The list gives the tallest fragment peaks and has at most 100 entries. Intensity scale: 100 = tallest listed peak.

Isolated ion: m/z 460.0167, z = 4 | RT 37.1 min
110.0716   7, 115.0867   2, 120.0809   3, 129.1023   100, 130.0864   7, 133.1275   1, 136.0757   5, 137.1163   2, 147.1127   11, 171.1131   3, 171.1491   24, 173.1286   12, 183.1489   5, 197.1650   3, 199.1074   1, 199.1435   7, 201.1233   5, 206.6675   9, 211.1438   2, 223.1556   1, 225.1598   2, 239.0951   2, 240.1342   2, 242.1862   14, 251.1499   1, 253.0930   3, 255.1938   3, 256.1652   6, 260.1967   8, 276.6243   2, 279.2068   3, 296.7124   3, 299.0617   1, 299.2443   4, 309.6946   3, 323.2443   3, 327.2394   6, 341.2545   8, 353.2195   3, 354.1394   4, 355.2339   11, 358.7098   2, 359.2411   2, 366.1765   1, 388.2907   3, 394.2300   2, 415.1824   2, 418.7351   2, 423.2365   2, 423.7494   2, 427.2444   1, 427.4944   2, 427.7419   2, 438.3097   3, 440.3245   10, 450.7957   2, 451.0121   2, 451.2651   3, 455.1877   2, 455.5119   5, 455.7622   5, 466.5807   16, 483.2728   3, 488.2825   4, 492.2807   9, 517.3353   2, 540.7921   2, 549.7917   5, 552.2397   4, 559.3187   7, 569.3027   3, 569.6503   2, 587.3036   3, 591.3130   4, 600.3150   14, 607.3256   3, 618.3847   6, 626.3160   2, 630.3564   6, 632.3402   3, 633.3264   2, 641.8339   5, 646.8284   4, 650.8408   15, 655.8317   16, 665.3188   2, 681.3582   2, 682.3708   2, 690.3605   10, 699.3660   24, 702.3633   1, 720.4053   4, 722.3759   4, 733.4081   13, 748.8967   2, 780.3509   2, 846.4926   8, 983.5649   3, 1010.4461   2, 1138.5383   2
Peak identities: 147.1127 is y1; 260.1967 is y2; 388.2907 is y3; 517.3353 is y4; 618.3847 is y5; 309.6946 is y5++; 733.4081 is y6; 846.4926 is y7; 423.7494 is y7++; 492.2807 is y8++; 549.7917 is y9++; 600.3150 is y10++; 650.8408 is y11++; 699.3660 is y12++; 466.5807 is y12+++; 748.8967 is y13++; 242.1862 is b2; 341.2545 is b3; 440.3245 is b4; 129.1023 is y1-H2O; 130.0864 is y1-NH3; 483.2728 is y8-H2O++; 540.7921 is y9-H2O++; 591.3130 is y10-H2O++; 641.8339 is y11-H2O++; 690.3605 is y12-H2O++; 225.1598 is b2-NH3; 323.2443 is b3-H2O; 455.5119 is prec-H2O++++; 455.7622 is prec-NH3++++; 327.2394 is int(KVV); 354.1394 is int(TDH); 366.1765 is int(DHI); 415.1824 is int(PTTD); 455.1877 is int(TTDH); 552.2397 is int(PTTDH); 110.0716 is immonium H
Proposed peptide: LKVVPTTDHIDTEKLK - near certain
Bonds covered: 14 of 15 | Protein match: TIP41-like protein (TIPRL, O75663) | Neutral mass: 1836.038 Da | Order not shown by the fragments: L1-K2

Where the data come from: organism=Homo sapiens. Sample conditions: extract: whole proteome; method: triplex SILAC (light/medium/heavy), basic reversed-phase fractionation, Q Exactive; silac mix: light lenalidomide 1 uM, medium lenalidomide 10 uM, heavy DMSO; fraction: 04. The digesting enzyme was trypsin. Dissociation method: HCD.